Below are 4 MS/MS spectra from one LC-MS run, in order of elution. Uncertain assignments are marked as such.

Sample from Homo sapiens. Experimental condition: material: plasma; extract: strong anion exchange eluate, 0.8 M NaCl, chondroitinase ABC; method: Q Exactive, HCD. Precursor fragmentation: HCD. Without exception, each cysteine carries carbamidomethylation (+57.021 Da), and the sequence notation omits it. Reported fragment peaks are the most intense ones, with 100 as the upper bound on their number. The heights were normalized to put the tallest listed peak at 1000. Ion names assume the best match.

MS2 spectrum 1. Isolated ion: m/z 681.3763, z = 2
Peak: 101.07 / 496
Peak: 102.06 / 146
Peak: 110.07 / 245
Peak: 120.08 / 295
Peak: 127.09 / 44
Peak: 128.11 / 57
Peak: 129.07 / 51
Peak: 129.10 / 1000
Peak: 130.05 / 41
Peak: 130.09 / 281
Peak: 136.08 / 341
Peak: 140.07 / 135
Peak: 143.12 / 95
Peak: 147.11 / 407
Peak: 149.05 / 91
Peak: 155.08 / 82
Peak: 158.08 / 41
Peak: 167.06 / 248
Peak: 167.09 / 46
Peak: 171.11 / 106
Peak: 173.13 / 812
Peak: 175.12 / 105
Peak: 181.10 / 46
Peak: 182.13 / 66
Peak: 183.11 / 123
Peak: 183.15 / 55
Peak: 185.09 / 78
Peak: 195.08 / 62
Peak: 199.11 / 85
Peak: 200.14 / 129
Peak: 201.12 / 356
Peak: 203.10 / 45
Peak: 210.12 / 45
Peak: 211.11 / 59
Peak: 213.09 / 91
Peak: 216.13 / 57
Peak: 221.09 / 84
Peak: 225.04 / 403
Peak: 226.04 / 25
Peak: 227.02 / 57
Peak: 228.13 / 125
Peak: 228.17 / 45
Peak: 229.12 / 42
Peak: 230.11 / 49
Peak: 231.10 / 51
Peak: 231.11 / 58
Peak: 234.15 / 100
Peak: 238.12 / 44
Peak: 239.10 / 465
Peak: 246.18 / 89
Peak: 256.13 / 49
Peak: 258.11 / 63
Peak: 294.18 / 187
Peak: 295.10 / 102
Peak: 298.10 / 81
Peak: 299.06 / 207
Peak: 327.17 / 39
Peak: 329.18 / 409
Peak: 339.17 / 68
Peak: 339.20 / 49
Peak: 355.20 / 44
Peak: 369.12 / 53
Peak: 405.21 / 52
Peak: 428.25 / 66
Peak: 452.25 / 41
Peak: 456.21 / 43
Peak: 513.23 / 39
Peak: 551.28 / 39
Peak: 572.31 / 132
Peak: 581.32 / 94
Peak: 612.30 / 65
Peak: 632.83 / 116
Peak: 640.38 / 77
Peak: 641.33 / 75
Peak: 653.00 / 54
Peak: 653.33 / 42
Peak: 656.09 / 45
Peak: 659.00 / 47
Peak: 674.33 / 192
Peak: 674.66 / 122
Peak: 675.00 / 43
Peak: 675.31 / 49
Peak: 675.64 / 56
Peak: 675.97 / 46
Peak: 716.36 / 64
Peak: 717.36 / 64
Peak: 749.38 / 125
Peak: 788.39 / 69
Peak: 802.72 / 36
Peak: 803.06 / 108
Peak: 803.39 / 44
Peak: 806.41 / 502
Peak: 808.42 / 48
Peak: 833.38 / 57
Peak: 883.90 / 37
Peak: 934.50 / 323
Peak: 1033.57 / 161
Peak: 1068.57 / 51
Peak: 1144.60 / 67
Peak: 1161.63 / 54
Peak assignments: 147.11 is y1 +K | 294.18 is y2 +F | 551.28 is y4 +QE | 749.38 is y6 +PT | 806.41 is y7 +G | 934.50 is y8 +K | 1033.57 is y9 +V | 1161.63 is y10 +Q | 581.32 is y10++ | 201.12 is b2 +TV | 329.18 is b3 +Q | 428.25 is b4 +V | 1068.57 is b10 | 129.10 is y1-H2O | 130.09 is y1-NH3 | 405.21 is y3-H2O | 788.39 is y7-H2O | 1144.60 is y10-NH3 | 572.31 is y10-H2O++ | 183.11 is b2-H2O | 173.13 is a2 | 238.12 is int(GPT-H2O) | 256.13 is int(GPT) | 327.17 is int(PTQ) | 456.21 is int(PTQE) | 101.07 is Imm-Q | 102.06 is Imm-E | 120.08 is Imm-F
Shortlist: {"TVQVKGPTQEFK": 0.99}
Neutral mass: 1360.738 Da
Stretches of unproven order: T1-V2, P7-T8, Q9-E10

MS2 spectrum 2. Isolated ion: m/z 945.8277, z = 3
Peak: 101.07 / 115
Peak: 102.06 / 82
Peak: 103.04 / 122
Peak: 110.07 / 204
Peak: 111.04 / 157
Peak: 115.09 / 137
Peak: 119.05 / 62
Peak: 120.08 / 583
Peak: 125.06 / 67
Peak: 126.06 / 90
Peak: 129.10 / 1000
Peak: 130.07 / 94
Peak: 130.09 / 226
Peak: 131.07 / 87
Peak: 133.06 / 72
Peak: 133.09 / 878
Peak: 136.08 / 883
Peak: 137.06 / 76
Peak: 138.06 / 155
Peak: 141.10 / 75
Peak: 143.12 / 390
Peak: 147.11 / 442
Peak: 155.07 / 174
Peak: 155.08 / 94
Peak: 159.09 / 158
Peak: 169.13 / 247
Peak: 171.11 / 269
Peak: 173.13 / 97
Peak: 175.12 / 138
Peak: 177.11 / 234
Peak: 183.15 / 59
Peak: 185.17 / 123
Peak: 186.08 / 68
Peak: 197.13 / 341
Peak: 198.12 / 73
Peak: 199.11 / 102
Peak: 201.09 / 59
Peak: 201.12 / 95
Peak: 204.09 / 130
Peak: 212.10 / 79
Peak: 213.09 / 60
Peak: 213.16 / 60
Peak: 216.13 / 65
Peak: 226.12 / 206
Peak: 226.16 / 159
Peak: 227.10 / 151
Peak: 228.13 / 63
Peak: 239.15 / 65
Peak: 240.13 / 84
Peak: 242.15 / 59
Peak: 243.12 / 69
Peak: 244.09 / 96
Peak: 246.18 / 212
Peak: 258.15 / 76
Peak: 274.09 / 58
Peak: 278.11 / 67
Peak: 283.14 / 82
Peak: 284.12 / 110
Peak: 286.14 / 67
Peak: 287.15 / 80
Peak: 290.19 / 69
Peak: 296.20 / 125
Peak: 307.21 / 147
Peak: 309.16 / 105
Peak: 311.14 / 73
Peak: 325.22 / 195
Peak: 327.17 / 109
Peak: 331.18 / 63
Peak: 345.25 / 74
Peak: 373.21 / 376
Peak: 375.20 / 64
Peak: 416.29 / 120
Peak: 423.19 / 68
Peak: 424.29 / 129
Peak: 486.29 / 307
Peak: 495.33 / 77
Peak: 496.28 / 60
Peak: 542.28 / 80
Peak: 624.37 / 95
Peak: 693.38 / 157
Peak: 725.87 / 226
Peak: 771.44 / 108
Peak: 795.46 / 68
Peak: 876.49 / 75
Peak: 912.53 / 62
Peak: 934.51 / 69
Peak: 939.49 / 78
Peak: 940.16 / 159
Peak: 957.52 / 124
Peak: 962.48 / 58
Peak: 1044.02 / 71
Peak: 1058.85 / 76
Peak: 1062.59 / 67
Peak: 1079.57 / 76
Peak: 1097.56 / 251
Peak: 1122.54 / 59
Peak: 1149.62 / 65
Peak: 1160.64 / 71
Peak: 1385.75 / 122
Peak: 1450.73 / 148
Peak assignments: 147.11 is y1 +K | 246.18 is y2 +V | 345.25 is y3 +V | 173.13 is y3++ | 416.29 is y4 +A | 912.53 is y8 | 1160.64 is y10 +TF | 1385.75 is y12 +PQ | 693.38 is y12++ | 226.16 is b2 +KP | 325.22 is b3 +V | 424.29 is b4 +V | 495.33 is b5 +A | 624.37 is b6 +E | 771.44 is b7 +F | 934.51 is b8 +Y | 1450.73 is b13 | 725.87 is b13++ | 962.48 is b17++ | 1044.02 is b18++ +Y | 129.10 is y1-H2O | 130.09 is y1-NH3 | 307.21 is b3-H2O | 940.16 is parent-NH3+++ | 242.15 is int(AVA) | 296.20 is int(PVV) | 309.16 is int(PQT-H2O) | 327.17 is int(PQT) | 496.28 is int(PVVAE) | 101.07 is Imm-Q | 102.06 is Imm-E | 120.08 is Imm-F | 136.08 is Imm-Y
Shortlist: {"KPVVAEFYGSKEDPQTFYYAVAVVK": 0.98}
Neutral mass: 2834.461 Da
Stretches of unproven order: K1-P2, G9-D13, P14-Q15, T16-F17, Y19-V21

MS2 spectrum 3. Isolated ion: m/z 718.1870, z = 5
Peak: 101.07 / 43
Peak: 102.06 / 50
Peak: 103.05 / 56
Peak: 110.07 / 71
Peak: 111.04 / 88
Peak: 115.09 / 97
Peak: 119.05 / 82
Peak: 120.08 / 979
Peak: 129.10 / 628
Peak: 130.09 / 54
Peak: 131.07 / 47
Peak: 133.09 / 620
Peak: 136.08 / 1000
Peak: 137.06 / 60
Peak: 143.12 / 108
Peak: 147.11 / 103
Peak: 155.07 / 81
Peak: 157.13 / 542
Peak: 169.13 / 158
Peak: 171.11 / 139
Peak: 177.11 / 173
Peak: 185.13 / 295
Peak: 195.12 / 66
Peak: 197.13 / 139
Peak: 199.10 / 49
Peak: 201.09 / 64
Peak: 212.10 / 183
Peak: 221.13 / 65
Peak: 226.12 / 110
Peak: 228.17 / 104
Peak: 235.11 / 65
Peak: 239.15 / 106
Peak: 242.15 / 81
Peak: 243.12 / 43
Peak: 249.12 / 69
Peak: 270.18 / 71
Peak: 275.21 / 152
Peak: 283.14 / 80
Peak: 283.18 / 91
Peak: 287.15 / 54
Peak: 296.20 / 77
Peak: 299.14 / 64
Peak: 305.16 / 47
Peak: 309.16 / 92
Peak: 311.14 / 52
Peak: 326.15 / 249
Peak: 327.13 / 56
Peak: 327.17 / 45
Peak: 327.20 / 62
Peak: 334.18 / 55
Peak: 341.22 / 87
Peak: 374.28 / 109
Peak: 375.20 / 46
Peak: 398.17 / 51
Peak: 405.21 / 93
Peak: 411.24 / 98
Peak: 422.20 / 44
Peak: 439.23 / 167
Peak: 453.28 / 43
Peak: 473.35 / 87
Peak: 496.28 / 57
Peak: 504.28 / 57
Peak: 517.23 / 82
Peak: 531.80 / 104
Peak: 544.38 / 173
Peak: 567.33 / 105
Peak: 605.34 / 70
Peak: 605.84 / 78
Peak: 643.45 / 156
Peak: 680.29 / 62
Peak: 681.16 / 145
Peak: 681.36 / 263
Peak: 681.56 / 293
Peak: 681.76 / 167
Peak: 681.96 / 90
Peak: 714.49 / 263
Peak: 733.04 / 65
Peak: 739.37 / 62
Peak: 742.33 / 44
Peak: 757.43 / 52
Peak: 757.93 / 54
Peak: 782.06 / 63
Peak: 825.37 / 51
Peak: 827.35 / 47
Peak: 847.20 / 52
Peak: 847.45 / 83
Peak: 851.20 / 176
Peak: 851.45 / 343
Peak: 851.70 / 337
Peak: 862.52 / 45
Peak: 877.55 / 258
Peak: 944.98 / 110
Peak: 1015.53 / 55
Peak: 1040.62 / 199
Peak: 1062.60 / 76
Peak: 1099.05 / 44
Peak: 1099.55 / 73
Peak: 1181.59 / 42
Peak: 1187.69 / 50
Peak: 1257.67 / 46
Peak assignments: 147.11 is y1 +K | 275.21 is y2 +K | 374.28 is y3 +V | 473.35 is y4 +V | 544.38 is y5 +A | 643.45 is y6 +V | 714.49 is y7 +A | 877.55 is y8 +Y | 1040.62 is y9 +Y | 1187.69 is y10 +F | 757.43 is y13++ +PQT | 1015.53 is y18++ | 681.16 is y30^5 | 185.13 is b2 +LA | 129.10 is y1-H2O | 130.09 is y1-NH3 | 605.34 is b6-H2O | 157.13 is a2 | 242.15 is int(AVA) | 270.18 is int(VVA) | 296.20 is int(PVV) | 309.16 is int(PQT-H2O) | 326.15 is int(PNN) | 327.17 is int(PQT) | 334.18 is int(YAV) | 341.22 is int(AVAV) | 398.17 is int(YYA) | 405.21 is int(YAVA) | 439.23 is int(PNNL) | 453.28 is int(NLKP) | 496.28 is int(PVVAE) | 567.33 is int(PNNLK) | 101.07 is Imm-Q | 102.06 is Imm-E | 120.08 is Imm-F | 136.08 is Imm-Y | 681.36 is y30^5 M+1 | 681.56 is y30^5 M+2 | 681.76 is y30^5 M+3 | 757.93 is y13++ M+1
Shortlist: {"LAPNNLKPVVAEFYGSKEDPQTFYYAVAVVKK as its M+1 isotope": 0.70, "LAPN[Deamidated]NLKPVVAEFYGSKEDPQTFYYAVAVVKK": 0.10, "LAPNN[Deamidated]LKPVVAEFYGSKEDPQTFYYAVAVVKK": 0.10}
Neutral mass: 3585.899 Da (M+1 peak)

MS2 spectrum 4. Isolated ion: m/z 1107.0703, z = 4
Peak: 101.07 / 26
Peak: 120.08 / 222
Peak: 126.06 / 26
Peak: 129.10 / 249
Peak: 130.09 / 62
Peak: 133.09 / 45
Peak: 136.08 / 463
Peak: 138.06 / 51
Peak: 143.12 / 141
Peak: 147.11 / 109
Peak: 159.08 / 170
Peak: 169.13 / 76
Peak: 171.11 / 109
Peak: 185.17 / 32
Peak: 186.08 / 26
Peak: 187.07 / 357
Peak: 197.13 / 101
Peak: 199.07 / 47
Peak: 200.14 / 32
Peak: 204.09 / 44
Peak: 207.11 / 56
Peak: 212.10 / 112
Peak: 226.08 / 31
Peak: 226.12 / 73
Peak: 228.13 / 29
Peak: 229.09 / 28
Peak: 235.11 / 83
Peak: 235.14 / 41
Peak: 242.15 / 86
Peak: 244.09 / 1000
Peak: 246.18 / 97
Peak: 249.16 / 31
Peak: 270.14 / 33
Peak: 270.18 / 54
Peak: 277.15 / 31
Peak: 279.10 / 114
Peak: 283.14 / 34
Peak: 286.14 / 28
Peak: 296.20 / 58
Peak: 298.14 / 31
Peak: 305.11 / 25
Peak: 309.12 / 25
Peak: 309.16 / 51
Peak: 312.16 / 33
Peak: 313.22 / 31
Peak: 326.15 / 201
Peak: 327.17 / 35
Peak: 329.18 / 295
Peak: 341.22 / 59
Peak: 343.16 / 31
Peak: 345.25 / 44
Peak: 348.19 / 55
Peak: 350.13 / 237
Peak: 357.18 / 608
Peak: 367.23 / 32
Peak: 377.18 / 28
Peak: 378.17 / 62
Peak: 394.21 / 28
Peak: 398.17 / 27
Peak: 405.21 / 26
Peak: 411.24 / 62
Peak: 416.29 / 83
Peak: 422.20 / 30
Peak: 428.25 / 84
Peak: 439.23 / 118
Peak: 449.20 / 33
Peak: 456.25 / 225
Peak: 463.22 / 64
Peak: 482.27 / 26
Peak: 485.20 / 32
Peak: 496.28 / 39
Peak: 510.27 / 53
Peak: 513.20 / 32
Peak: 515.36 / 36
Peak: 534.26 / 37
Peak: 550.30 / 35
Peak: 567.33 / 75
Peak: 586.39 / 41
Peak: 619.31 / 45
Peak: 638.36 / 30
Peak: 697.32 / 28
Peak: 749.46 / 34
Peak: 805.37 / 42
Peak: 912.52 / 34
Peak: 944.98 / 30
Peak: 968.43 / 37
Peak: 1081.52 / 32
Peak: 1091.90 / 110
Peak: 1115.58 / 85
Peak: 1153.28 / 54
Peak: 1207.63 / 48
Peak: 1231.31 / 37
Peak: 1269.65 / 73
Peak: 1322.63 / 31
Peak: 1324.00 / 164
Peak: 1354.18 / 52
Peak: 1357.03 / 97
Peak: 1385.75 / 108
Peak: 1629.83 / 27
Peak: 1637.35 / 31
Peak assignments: 147.11 is y1 +K | 246.18 is y2 +V | 345.25 is y3 +V | 416.29 is y4 +A | 515.36 is y5 +V | 586.39 is y6 +A | 749.46 is y7 +Y | 912.52 is y8 +Y | 1385.75 is y12 | 1629.83 is y14 +ED | 1354.18 is y24++ | 1637.35 is y29++ | 1091.90 is y29+++ | 1115.58 is y30+++ +A | 1153.28 is y31+++ +L | 1207.63 is y32+++ +Y | 1231.31 is y33+++ +A | 1269.65 is y34+++ +D | 1324.00 is y35+++ +Y | 1357.03 is y36+++ +V | 187.07 is b2 +DA | 244.09 is b3 +G | 357.18 is b4 +L | 456.25 is b5 +V | 619.31 is b6 +Y | 805.37 is b8 +DA | 968.43 is b9 +Y | 1081.52 is b10 +L | 129.10 is y1-H2O | 130.09 is y1-NH3 | 226.08 is b3-H2O | 159.08 is a2 | 329.18 is a4 | 428.25 is a5 | 143.12 is int(GL-CO) | 169.13 is int(PV-CO) | 171.11 is int(GL) | 197.13 is int(PV) | 200.14 is int(NL-CO) | 207.11 is int(AY-CO) | 212.10 is int(PN) | 226.12 is int(PQ) | 228.13 is int(NL) | 229.09 is int(NN) | 235.11 is int(AY) | 242.15 is int(AGL) | 249.16 is int(YL-CO) | 270.18 is int(GLV) | 277.15 is int(YL) | 279.10 is int(YD) | 283.14 is int(APN) | 296.20 is int(PVV) | 309.16 is int(PQT-H2O) | 326.15 is int(PNN) | 327.17 is int(PQT) | 341.22 is int(AGLV) | 348.19 is int(AYL) | 350.13 is int(YDA) | 367.23 is int(PVVA) | 377.18 is int(QTF) | 378.17 is int(VYD) | 398.17 is int(YYA) | 405.21 is int(YAVA) | 439.23 is int(PNNL) | 449.20 is int(VYDA) | 463.22 is int(DAYL) | 496.28 is int(PVVAE) | 513.20 is int(YDAY) | 567.33 is int(PNNLK) | 101.07 is Imm-Q | 120.08 is Imm-F | 136.08 is Imm-Y
Shortlist: {"DAGLVYDAYLAPNNLKPVVAEFYGSKEDPQTFYYAVAVVK": 0.99}
Neutral mass: 4424.252 Da
Stretches of unproven order: D1-A2, P12-K16, P17-K26, E27-D28, P29-F32